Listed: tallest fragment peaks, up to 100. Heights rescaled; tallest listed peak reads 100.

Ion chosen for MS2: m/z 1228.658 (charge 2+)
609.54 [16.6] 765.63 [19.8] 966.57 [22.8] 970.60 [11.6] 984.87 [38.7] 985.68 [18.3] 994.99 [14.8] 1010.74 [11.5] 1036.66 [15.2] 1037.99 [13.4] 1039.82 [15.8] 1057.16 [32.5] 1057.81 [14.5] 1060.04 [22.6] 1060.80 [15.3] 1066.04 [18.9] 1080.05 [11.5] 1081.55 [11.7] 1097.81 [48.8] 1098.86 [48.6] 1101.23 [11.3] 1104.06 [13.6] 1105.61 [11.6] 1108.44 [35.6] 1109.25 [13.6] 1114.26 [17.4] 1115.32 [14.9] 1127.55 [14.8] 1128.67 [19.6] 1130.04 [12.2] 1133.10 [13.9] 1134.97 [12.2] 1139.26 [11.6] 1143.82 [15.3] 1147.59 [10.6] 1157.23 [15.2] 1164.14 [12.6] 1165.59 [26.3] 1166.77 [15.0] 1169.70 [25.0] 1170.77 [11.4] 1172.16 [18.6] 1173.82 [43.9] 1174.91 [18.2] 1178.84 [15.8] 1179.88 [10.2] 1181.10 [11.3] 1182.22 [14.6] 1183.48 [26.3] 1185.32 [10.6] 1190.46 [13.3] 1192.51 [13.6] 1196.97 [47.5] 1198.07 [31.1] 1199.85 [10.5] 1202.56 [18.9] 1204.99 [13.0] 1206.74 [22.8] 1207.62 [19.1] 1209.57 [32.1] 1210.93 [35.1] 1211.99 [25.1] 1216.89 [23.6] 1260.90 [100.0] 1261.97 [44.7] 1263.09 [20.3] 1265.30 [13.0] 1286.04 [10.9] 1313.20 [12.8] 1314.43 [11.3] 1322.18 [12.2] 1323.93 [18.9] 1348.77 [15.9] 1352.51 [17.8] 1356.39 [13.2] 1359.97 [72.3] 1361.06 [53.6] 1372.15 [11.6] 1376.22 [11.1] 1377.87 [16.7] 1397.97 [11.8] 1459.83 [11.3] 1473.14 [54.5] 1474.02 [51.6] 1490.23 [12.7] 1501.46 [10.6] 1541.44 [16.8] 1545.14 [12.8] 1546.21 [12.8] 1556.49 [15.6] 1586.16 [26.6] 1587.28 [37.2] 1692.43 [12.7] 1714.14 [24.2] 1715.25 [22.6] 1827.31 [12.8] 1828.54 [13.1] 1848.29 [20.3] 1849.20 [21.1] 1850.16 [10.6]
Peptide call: VSSDQLLQLIVSNFFGVYEIGK
Assignment confidence: confident
Modifications: none | Theoretical neutral mass: 2455.2999 Da | Bond coverage: 11 of 21 | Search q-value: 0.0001 | Neutral mass: 2455.301 Da
Peak assignments: 609.54 y5 | 765.63 y7 | 984.87 b9 | 985.68 b9 isotope | 1097.81 b10 | 1173.82 y10 | 1174.91 y10 isotope | 1196.97 b11 | 1198.07 b11 isotope | 1260.90 y11 | 1261.97 y11 isotope | 1359.97 y12 | 1361.06 y12 isotope | 1397.97 b13 | 1473.14 y13 | 1474.02 y13 isotope | 1545.14 b14 | 1546.21 b14 isotope | 1586.16 y14 | 1714.14 y15 | 1715.25 y15 isotope | 1827.31 y16 | 1848.29 b17 | 1849.20 b17 isotope

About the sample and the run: This sample is of Selaginella moellendorffii origin. Sample details: run type: fraction series; material: green tissue; extract: native protein extract, size exclusion chromatography; fraction: SEC fraction 20. Digestion was done with trypsin. Recorded on Orbitrap Fusion Lumos. MS2 resolution: low (0.5 m/z tolerance).